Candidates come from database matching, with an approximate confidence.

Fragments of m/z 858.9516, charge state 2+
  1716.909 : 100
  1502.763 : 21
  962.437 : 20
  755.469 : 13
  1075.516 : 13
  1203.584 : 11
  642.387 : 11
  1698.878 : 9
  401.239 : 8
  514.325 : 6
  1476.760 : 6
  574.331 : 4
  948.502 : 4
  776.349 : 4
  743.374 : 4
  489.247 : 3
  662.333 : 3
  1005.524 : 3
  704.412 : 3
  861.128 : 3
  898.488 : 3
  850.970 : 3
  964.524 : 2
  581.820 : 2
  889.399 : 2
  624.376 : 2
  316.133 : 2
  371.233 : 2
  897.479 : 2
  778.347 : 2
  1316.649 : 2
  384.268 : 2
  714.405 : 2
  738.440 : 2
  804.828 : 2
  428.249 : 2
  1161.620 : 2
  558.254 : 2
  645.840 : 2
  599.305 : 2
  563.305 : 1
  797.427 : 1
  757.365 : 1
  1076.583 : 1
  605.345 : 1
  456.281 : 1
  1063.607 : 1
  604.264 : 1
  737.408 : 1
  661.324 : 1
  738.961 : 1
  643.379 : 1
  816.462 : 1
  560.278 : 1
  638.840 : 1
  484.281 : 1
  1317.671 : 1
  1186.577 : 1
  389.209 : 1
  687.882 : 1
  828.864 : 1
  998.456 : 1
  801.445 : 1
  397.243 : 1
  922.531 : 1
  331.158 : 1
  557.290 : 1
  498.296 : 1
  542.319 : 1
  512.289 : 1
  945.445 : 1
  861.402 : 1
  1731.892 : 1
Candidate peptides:
* TIK[Carboxymethyl]LQIWDTAGQER, medium, 75%
Precursor neutral mass: 1715.889 Da
Fragment assignments: 401.239 (b3); 428.249 (K[Carboxymethyl]LQ internal); 489.247 (y4); 514.325 (b4); 560.278 (y5); 624.376 (b5-H2O); 642.387 (b5); 661.324 (y6); 738.440 (b6-NH3); 743.374 (y12-NH3²⁺); 755.469 (b6); 776.349 (y7); 962.437 (y8); 1075.516 (y9); 1203.584 (y10); 1316.649 (y11); 1502.763 (y12)

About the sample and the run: The sample originates from Mus musculus. Conditions of this sample: material: kidney. enzyme=trypsin. Mass spectrometer used: timsTOF Pro. Charge deconvolution was applied to those fragments whose charge was readable.